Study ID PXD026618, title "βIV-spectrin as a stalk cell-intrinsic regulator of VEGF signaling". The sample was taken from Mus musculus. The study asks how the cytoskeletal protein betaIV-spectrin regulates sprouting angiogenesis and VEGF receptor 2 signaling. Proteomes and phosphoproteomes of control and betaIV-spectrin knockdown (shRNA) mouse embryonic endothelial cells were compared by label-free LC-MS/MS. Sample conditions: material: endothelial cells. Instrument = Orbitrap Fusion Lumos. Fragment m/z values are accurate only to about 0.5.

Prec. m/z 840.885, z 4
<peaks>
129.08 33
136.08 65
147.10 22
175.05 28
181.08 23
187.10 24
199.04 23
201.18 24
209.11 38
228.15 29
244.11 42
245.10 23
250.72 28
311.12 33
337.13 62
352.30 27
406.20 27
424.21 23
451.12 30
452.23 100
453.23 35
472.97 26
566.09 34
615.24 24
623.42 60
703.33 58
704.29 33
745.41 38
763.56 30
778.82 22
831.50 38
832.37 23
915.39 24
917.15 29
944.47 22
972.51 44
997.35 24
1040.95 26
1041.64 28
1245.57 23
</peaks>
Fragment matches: 175.05 y1 | 451.12 y3 | 566.09 y4 | 703.33 y5 | 352.30 y5(2+) | 831.50 y6 | 944.47 y7 | 472.97 y7(2+) | 1245.57 y10 | 623.42 y10(2+) | 915.39 y15(2+) | 972.51 y16(2+) | 1040.95 y17(2+) | 209.11 b2 | 337.13 b3 | 452.23 b4 | 615.24 b5 | 181.08 a2 | 424.21 a4 | 745.41 y12(2+) or b6-NH3 | 136.08 imm. Y | 453.23 b4 isotope | 704.29 y5 isotope | 832.37 y6 isotope
Proposed sequence: (pyro)-QPQDYFYLNQHNLNIEDGEDLKHDFER (prob. 0.99)
Molecular formula: C149H210N40O50
Theoretical neutral mass: 3359.5119 Da
Explained intensity: 67%
Bond coverage: 14 of 26
From protein: Unconventional myosin-IXb (Myo9b, Q9QY06)
Measured neutral mass: 3359.511 Da
Stretches of unproven order: Q1-P2, F6-Q10, L13-D17, G18-D20, F25-E26